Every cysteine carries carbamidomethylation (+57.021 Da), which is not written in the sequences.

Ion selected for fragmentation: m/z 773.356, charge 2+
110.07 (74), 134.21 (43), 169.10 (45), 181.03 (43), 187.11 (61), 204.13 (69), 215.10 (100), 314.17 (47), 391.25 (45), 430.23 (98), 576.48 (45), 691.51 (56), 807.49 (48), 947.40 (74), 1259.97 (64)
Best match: VDVGDIDIECPEGK
Estimated probability: 80%
Next best: something unlisted, probability 20%
Peak labels:
204.13  y(2)
430.23  y(4)
947.40  y(8)
215.10  b(2)
314.17  b(3)
187.11  a(2)

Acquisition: The sample originates from Mus musculus. Digestion enzyme: trypsin. Instrument: Q Exactive.